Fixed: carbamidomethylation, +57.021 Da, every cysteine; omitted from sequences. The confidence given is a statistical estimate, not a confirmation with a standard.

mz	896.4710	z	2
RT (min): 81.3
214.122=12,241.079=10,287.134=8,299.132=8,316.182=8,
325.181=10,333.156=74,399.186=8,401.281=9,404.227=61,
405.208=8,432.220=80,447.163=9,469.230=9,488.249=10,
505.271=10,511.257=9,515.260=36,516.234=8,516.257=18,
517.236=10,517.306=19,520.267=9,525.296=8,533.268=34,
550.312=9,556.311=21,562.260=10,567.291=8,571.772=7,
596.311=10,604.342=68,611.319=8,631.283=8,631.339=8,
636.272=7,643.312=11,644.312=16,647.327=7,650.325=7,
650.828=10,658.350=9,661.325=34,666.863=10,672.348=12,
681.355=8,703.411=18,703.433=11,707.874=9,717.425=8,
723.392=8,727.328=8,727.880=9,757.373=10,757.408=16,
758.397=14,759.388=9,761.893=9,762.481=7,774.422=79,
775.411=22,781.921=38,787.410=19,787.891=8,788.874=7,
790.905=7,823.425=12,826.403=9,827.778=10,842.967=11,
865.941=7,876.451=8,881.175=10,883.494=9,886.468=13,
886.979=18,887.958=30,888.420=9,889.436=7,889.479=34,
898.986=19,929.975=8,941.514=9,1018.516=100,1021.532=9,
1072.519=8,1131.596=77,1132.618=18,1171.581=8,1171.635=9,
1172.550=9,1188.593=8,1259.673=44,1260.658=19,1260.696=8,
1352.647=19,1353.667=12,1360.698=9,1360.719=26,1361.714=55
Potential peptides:
#1 FANVTQIEDAVSLWAK: 0.99
Elemental formula: C82H126N20O25
Theoretical neutral mass: 1790.9203 Da
Precursor mass error: +4.0 ppm
Share of listed intensity explained: 52%
Cleavages seen: 11 of 15
Source protein: Splicing factor 3A subunit 3 (SF3A3, Q12874)
Location: 446-461
Organism: Homo sapiens
Neutral mass: 1790.927 Da
Cleavage: one end was not made by the enzyme
Order not fixed by the main ion series: F1-A2, D9-A10, W14-K16
Assigned peaks: 1018.516 -> y9; 432.220 -> b4; 774.422 -> b7; 1131.596 -> y10; 333.156 -> b3; 604.342 -> y5; 404.227 -> y3; 1259.673 -> y11; 515.260 -> b5-H2O; 889.479 -> y8; 661.325 -> b6; 533.268 -> b5; 887.958 -> prec-NH3++; 1360.719 -> y12; 517.306 -> y4; 787.410 -> y14++; 703.411 -> y6; 644.312 -> b6-NH3; 672.348 -> y12-NH3++; 643.312 -> b6-H2O; 505.271 -> a5; 757.373 -> b7-NH3; 1171.581 -> b11-NH3; 1188.593 -> b11

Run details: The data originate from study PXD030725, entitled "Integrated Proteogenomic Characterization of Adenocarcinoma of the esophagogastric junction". Sample origin: Homo sapiens. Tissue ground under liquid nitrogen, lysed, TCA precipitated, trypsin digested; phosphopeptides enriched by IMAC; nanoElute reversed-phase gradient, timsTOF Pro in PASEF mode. Protease used: trypsin.